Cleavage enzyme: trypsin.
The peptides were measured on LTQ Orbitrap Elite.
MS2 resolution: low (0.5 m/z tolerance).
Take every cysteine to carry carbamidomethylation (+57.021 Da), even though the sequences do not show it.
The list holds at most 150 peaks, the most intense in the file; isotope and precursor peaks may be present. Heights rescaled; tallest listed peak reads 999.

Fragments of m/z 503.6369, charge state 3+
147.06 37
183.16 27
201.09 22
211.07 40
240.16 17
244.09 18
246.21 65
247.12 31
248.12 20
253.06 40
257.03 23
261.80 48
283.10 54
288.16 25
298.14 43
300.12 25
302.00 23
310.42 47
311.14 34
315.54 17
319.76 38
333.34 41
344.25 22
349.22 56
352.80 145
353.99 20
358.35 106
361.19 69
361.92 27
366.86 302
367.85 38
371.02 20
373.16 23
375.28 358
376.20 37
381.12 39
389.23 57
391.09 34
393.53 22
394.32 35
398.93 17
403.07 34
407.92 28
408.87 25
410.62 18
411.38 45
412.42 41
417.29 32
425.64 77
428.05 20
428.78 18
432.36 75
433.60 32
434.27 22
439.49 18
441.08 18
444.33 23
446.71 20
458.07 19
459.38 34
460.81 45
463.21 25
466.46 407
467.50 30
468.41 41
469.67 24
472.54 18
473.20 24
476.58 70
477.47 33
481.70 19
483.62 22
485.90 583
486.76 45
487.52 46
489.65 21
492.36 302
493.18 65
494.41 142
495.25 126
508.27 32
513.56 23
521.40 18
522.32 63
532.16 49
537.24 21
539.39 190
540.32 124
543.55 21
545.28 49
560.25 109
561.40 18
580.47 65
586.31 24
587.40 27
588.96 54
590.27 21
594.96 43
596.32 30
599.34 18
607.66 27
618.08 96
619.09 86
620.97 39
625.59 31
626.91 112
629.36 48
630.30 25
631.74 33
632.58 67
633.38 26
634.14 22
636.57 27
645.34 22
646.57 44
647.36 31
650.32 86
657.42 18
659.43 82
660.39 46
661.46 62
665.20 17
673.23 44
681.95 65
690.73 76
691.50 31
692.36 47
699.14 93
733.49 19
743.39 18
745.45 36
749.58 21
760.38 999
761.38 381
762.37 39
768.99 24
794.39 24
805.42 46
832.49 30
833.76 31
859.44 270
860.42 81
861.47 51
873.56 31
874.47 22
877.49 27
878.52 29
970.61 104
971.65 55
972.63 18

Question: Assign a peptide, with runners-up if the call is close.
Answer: KKPGQPITVQVWK
Match probability: 99%
Could also be: nothing close

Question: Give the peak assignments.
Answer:
b7 2+	375.28
b4	411.38
y3	432.36
b9-H2O 2+	466.46
y8 2+	485.90
b5 or b10 2+	539.39
y4	560.25
y4 M+1	561.40
y11-H2O 2+	618.08
y11 2+	626.91
y5	659.43
y5 M+1	660.39
b7	749.58
y6	760.38
y6 M+1	761.38
y7	873.56
y7 M+1	874.47
y8	970.61
y8 M+1	971.65

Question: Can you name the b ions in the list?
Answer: b4 and b7.

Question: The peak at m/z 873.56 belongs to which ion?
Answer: That peak, m/z 873.56, is y7: the last 7 residues (ITVQVWK), charge 1+.

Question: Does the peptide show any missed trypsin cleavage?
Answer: 1; cleavage was missed after K1.

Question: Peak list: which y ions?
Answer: y3, y4, y5, y6, y7, y8 and y11.